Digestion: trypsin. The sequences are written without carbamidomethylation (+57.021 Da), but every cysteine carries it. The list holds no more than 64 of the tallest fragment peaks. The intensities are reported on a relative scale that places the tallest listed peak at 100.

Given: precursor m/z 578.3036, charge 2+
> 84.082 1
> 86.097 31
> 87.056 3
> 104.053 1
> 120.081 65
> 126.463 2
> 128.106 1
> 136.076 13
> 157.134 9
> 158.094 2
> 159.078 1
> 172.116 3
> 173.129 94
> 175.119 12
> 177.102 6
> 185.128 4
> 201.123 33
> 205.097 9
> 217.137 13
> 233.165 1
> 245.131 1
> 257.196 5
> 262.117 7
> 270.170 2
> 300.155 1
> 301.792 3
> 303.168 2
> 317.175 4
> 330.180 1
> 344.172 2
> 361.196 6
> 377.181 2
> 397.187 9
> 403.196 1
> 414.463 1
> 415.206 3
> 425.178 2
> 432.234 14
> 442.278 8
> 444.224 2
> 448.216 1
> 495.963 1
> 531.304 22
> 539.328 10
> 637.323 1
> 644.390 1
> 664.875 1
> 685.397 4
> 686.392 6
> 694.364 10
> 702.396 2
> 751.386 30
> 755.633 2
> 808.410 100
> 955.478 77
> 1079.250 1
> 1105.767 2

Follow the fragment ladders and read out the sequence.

In neutral form, the 2+ precursor at m/z 578.3036 has a mass of 1154.593 Da.

In the y series, reading runs from the C-terminus and begins at water plus a proton (19.018):
y1 175.119: +156.101 = R
y2 361.196: +186.077 = W
y3 432.234: +71.038 = A
y4 531.304: +99.070 = V
y5 694.364: +163.060 = Y
y6 751.386: +57.022 = G
y7 808.410: +57.024 = G
y8 955.478: +147.068 = F
The whole peptide (MH+) lies 200.12 above the last y ion, matching a gap, perhaps L/I + S, or T + V

Together the steps give [200.12 Da]FGGYVAWR, with each open stretch written as its mass.

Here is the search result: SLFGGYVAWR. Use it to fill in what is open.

SL accounts for the 200.12 gap (calc. 200.116).
Peptide mass: 1154.587 Da (calculated).

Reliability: secure, 99%
Explained peaks:
m/z 808.410: y7
m/z 173.129: a2
m/z 955.478: y8
m/z 120.081: imm F
m/z 201.123: b2
m/z 86.097: imm L/I
m/z 751.386: y6
m/z 531.304: y4
m/z 432.234: y3
m/z 136.076: imm Y
m/z 175.119: y1
m/z 694.364: y5
m/z 205.097: internal-FG
m/z 262.117: internal-FGG
m/z 361.196: y2
m/z 177.102: internal-FG-28
m/z 415.206: y3-17
m/z 344.172: y2-17
m/z 377.181: internal-GGYV
m/z 444.224: b5-18
m/z 158.094: y1-17
m/z 425.178: internal-FGGY
m/z 330.180: b3-18